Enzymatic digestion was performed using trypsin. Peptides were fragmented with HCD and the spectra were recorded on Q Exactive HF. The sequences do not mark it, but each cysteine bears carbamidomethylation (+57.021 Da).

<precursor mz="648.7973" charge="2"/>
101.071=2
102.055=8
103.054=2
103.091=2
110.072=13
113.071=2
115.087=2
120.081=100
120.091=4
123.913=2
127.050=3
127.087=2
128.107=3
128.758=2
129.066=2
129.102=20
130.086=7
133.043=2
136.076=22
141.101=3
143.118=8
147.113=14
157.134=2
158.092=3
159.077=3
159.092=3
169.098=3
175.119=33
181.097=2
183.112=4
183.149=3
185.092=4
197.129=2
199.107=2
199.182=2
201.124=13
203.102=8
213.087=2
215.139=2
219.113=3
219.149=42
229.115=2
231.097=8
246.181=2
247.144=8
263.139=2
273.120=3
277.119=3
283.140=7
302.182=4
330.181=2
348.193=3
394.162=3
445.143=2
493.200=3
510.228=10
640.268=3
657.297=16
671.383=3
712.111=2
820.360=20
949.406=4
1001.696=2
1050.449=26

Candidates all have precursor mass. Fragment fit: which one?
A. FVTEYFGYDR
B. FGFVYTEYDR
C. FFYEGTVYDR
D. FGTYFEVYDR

Final answer: A, FVTEYFGYDR.

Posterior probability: 99%
Ions assigned:
  175.119 y1+
  510.228 y4+
  657.297 y5+
  820.360 y6+
  949.406 y7+
  1050.449 y8+
  247.144 b2+
  348.193 b3+
  158.092 y1-NH3+
  273.120 y2-NH3+
  493.200 y4-NH3+
  640.268 y5-NH3+
  330.181 b3-H2O+
  219.149 a2+
  183.112 int. VT-H2O
  201.124 int. VT
  203.102 int. TE-CO
  213.087 int. TE-H2O
  231.097 int. TE
  394.162 int. TEY
  102.055 immonium E
  120.081 immonium F
  136.076 immonium Y